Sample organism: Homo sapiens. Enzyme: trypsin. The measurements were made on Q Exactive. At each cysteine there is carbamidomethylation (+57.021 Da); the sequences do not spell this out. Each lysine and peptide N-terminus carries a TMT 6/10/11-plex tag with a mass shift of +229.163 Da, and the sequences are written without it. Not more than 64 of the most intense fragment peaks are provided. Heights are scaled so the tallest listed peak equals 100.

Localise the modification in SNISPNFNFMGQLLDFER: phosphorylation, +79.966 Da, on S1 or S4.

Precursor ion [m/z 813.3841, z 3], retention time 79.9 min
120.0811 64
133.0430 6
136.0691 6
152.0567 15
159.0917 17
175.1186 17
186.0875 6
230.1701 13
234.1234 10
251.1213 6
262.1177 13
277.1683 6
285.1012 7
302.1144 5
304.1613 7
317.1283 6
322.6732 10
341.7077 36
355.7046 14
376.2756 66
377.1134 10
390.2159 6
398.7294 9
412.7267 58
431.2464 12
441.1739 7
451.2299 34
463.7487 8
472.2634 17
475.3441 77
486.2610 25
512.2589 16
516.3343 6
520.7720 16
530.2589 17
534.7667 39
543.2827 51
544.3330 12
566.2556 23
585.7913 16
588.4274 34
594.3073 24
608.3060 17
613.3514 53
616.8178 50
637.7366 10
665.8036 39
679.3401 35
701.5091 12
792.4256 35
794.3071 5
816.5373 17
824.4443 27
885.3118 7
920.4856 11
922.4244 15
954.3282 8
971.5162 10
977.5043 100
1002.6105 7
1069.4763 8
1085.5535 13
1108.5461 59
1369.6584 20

Checked against b2+ at 431.2464 and b3+ at 544.3330: S4 fits, no fit for S1. S4 bears the modification, and the peptide is SNIS[+79.9663]PNFNFMGQLLDFER.

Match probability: 99%
Identified fragments: 120.0811: imm(F), 175.1186: y1+, 230.1701: tag ion, 304.1613: y2+, 317.1283: internal MGQ, 431.2464: b2+, 451.2299: y3+, 516.3343: a3+, 544.3330: b3+, 566.2556: y4+, 613.3514: b4-H3PO4+, 679.3401: y5+, 792.4256: y6+, 824.4443: b6-H3PO4+, 920.4856: y7+, 922.4244: b6+, 971.5162: b7-H3PO4+, 977.5043: y8+, 1085.5535: b8-H3PO4+, 1108.5461: y9+, 1369.6584: y11+